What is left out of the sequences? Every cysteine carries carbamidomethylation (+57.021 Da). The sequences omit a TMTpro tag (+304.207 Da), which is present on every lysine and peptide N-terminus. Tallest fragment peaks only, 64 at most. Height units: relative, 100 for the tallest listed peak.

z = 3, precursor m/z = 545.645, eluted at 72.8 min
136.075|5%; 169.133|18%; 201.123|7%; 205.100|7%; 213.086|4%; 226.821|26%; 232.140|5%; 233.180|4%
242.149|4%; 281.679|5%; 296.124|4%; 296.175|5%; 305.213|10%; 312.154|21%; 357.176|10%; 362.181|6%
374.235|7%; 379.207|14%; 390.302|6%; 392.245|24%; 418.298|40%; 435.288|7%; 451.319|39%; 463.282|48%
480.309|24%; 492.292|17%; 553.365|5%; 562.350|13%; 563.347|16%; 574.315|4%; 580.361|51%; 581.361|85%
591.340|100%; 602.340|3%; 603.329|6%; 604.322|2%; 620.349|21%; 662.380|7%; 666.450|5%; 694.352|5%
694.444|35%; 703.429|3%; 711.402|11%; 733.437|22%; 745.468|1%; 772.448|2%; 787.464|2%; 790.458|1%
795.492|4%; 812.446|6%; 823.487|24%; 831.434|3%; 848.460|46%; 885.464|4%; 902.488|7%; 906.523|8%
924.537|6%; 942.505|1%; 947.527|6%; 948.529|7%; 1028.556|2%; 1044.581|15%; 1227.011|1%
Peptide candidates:
1) SAQPVDIQIFGR | confident
Molecular formula: C67[13C]7H120N18[15N]2O21
Calculated mass: 1633.9112 Da
Residues the ladder does not order: G11-R12
Labelled peaks: y2 = 232.140; y3 = 379.207; y4 = 492.292; y5 = 620.349; y6 = 733.437; y7 = 848.460; y8 = 947.527; y9 = 1044.581; b1 = 392.245; b2 = 463.282; b3 = 591.340; b5 = 787.464; b6 = 902.488; y3-NH3 = 362.181; y5-NH3 = 603.329; y7-NH3 = 831.434; b3-NH3 = 574.315; b6-NH3 = 885.464; a2 = 435.288; a3 = 563.347; internal IQ = 242.149; internal PVD = 312.154; internal DIQ = 357.176; intact tag = 305.213; y8 isotope = 948.529
Probable second peptide in the scan: LYIETMEK [z=3] - y1 = 451.319; y2 = 580.361; b2 = 581.361; b3 = 694.444; y3 = 711.402; y4 = 812.446; b4 = 823.487; b5 = 924.537

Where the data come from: The protease here was trypsin. MS used: Orbitrap Fusion Lumos.